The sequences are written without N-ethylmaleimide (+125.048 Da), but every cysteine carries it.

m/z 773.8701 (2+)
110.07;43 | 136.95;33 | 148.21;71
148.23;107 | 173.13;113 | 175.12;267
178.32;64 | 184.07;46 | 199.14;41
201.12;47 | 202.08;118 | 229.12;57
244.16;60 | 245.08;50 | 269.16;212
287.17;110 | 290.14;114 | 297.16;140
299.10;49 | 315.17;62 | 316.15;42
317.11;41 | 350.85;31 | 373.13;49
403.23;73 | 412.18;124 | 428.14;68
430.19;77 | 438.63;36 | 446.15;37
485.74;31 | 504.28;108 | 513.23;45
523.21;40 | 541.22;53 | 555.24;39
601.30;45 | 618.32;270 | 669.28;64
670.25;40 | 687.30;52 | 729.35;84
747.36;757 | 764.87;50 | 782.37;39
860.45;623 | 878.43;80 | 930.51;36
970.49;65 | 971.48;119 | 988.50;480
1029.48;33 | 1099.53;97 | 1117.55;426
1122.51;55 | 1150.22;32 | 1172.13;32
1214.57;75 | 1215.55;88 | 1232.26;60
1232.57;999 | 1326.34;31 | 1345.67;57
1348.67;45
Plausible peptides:
- GGSIDEQIENTLDR (confidence 50%)
- GGSLDEQIENTLDR (confidence 50%)
The I/L forms fit the peaks equally well.
Neutral mass: 1545.726 Da
What each peak is for the leading candidate:
mz,ion
173.13,int SI-CO
175.12,y(1)
184.07,b(3)-H2O
201.12,int SI
202.08,b(3)
229.12,int ID
245.08,int DE
287.17,a(4)
290.14,y(2)
297.16,b(4)-H2O
315.17,b(4)
316.15,int SID
373.13,int DEQ
403.23,y(3)
412.18,b(5)-H2O
430.19,b(5)
485.74,y(8)-H2O++
504.28,y(4)
541.22,b(6)-H2O
601.30,y(5)-NH3
618.32,y(5)
669.28,b(7)-H2O
687.30,b(7)
729.35,y(6)-H2O
747.36,y(6)
764.87,parent-H2O++
782.37,b(8)-H2O
860.45,y(7)
970.49,y(8)-H2O
971.48,y(8)-NH3
988.50,y(8)
1099.53,y(9)-H2O
1117.55,y(9)
1214.57,y(10)-H2O
1215.55,y(10)-NH3
1232.57,y(10)
1345.67,y(11)

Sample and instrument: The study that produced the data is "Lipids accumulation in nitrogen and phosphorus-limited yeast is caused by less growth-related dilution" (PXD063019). Species in the dataset: Yarrowia lipolytica and Rhodotorula toruloides. Sample conditions: strain: IFO0880; material: cells; method: label-free data-dependent acquisition, Orbitrap Fusion Lumos. Protease for the digest: trypsin. Fragmentation used: HCD.